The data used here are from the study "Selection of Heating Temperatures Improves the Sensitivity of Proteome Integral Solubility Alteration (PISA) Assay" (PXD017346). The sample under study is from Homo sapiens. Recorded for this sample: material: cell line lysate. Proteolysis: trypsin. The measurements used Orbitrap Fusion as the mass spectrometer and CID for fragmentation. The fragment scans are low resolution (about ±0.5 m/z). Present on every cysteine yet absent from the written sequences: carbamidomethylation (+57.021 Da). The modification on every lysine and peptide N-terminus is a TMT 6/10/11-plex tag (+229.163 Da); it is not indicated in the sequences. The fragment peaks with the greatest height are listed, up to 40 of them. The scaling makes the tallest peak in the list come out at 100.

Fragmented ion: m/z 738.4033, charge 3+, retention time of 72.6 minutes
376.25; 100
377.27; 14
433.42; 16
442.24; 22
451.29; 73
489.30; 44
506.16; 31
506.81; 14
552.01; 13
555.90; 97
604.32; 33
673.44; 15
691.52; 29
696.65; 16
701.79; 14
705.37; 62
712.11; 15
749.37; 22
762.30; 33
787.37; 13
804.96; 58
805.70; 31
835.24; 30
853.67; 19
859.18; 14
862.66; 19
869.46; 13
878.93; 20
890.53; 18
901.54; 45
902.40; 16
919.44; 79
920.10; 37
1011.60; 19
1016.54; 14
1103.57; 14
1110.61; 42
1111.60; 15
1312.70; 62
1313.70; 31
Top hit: CVLFDFVSDPLSDLK
Estimated probability: 0.99
Modified residues: only the fixed ones
Molecular formula: C96[13C]8H163N19[15N]2O29S
Theoretical neutral mass: 2212.1855 Da
Mass error: +1.1 ppm
Intensity explained: 72%
Bonds covered: 9 of 14
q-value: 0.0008
Termini: one end was not made by the enzyme
Order not shown by the fragments: C1-F4, D5-F6, D13-L14
Interpreted peaks: 376.25: y1, 555.90: b7++, 919.44: b14++, 451.29: y6++, 1312.70: b9, 705.37: b10++, 901.54: y6, 489.30: y2 or b2, 1110.61: b7, 762.30: b11++, 604.32: y3, 805.70: b12++, 1313.70: b9 isotope, 691.52: y4, 749.37: b4, 1011.60: b6, 902.40: y6 isotope, 696.65: b10-H2O++, 673.44: y4-H2O, 1111.60: b7 isotope, 1016.54: y7, 1103.57: y8, 377.27: y1 isotope, 787.37: y5-NH3